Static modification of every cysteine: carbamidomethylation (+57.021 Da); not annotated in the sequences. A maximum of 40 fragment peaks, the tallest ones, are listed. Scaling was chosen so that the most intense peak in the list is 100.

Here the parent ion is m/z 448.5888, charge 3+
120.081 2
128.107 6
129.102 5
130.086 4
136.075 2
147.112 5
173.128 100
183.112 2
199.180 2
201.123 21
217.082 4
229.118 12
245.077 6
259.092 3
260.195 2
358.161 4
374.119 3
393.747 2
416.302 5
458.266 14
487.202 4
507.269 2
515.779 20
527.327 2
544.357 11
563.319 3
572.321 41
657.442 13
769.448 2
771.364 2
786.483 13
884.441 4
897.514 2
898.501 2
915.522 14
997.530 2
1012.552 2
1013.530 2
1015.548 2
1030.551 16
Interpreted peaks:
y1 147.112
y2 260.195
y3 416.302
y4 544.357
y5 657.442
y6 786.483
y6^2 393.747
y7 915.522
y7^2 458.266
y8 1030.551
y8^2 515.779
y9^2 572.321
b2 201.123
y1-H2O 129.102
y1-NH3 130.086
y4-NH3 527.327
y6-NH3 769.448
y7-H2O 897.514
y7-NH3 898.501
y8-NH3 1013.530
y8-NH3^2 507.269
y9-H2O^2 563.319
b2-H2O 183.112
a2 173.128
internal DE-CO 217.082
internal LD 229.118
internal DE 245.077
internal EE 259.092
internal LDE 358.161
internal DEE 374.119
internal LDEE 487.202
Peptide matches:
1. SILDEELQRLK	confident, 99%
Elemental formula: C58H102N16O20
Calculated mass: 1342.7456 Da
Cleavages seen: 9 of 10
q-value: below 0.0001
From protein: Plectin (Plec, Q9QXS1)
Protein positions: 2348-2358
Species: Mus musculus
Precursor neutral mass: 1342.745 Da

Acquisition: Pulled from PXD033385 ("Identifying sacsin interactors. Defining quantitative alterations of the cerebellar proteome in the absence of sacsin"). Species listed for the study: Homo sapiens and Mus musculus. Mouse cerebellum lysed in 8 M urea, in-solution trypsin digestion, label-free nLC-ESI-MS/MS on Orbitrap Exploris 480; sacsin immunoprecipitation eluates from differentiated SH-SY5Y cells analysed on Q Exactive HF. Sample details: strain: C57BL/6; material: cerebellum; genotype: Sacs knockout; extract: whole tissue lysate (8 M urea); method: Orbitrap Exploris 480. Digestion of the proteins employed trypsin. Fragmentation technique: HCD.